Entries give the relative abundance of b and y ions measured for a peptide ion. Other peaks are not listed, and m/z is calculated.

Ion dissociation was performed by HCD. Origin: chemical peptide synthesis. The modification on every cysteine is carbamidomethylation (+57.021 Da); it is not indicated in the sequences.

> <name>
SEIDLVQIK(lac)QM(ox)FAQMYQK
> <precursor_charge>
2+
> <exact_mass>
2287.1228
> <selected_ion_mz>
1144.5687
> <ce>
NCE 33
147.113 [16] <y1+>
217.082 [85] <b2+>
275.171 [18] <y2+>
330.166 [29] <b3+>
438.235 [40] <y3+>
445.193 [100] <b4+>
558.277 [50] <b5+>
569.275 [31] <y4+>
657.345 [29] <b6+>
697.334 [21] <y5+>
768.371 [28] <y6+>
785.404 [17] <b7+>
816.400 [4] <y12++>
898.488 [10] <b8+>
915.439 [23] <y7+>
1062.475 [22] <y8+>
1190.533 [19] <y9+>
1390.649 [45] <y10+>
1503.733 [17] <y11+>
1631.792 [17] <y12+>
1730.860 [6] <y13+>
END

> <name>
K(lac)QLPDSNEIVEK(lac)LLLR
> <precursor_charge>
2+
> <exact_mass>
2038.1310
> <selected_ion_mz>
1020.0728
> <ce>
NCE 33
175.119 [18] <y1+>
288.203 [7] <y2+>
329.182 [63] <b2+>
401.287 [6] <y3+>
442.266 [29] <b3+>
514.371 [5] <y4+>
539.319 [4] <b4+>
714.487 [9] <y5+>
741.378 [2] <b6+>
799.443 [5] <y13++>
843.530 [10] <y6+>
855.985 [2] <y14++>
942.598 [20] <y7+>
1055.682 [17] <y8+>
1184.725 [8] <y9+>
1298.768 [8] <y10+>
1385.800 [22] <y11+>
1500.827 [9] <y12+>
1597.880 [100] <y13+>
1710.964 [21] <y14+>
END

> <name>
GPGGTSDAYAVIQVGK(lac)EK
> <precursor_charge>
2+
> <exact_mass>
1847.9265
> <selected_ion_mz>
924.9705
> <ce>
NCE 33
147.113 [44] <y1+>
155.081 [25] <b2+>
212.103 [61] <b3+>
269.124 [21] <b4+>
276.155 [22] <y2+>
370.172 [10] <b5+>
457.204 [7] <b6+>
476.271 [19] <y3+>
533.293 [100] <y4+>
572.231 [13] <b7+>
632.361 [77] <y5+>
760.420 [57] <y6+>
806.332 [24] <b9+>
873.504 [89] <y7+>
877.369 [7] <b10+>
896.460 [6] <y17++>
972.572 [55] <y8+>
976.437 [11] <b11+>
1043.609 [91] <y9+>
1089.521 [8] <b12+>
1206.673 [65] <y10+>
1277.710 [32] <y11+>
1392.737 [23] <y12+>
1479.769 [37] <y13+>
1580.817 [6] <y14+>
1694.859 [15] <y16+>
END

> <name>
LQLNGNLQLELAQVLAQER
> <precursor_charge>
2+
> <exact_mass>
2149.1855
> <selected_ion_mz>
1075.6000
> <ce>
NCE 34
175.119 [35] <y1+>
242.150 [87] <b2+>
304.162 [14] <y2+>
355.234 [21] <b3+>
432.220 [19] <y3+>
469.277 [4] <b4+>
503.257 [38] <y4+>
526.298 [3] <b5+>
616.341 [51] <y5+>
640.341 [8] <b6+>
715.410 [21] <y6+>
753.425 [8] <b7+>
843.468 [41] <y7+>
881.484 [4] <b8+>
914.505 [69] <y8+>
1027.589 [63] <y9+>
1156.632 [90] <y10+>
1269.716 [100] <y11+>
1397.775 [81] <y12+>
1510.859 [38] <y13+>
1624.902 [12] <y14+>
1681.923 [26] <y15+>
1795.966 [18] <y16+>
1909.050 [8] <y17+>
END

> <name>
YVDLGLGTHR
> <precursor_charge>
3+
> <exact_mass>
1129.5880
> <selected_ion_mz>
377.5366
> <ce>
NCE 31
156.593 [3] <y2++>
175.119 [24] <y1+>
207.116 [4] <y3++>
235.627 [9] <y4++>
263.139 [12] <b2+>
292.169 [11] <y5++>
312.178 [12] <y2+>
320.680 [28] <y6++>
377.222 [58] <y7++>
413.226 [12] <y3+>
434.735 [20] <y8++>
470.247 [95] <y4+>
484.270 [10] <y9++>
491.250 [1] <b4+>
548.271 [2] <b5+>
583.331 [19] <y5+>
640.353 [100] <y6+>
661.356 [1] <b6+>
753.437 [10] <y7+>
868.464 [10] <y8+>
END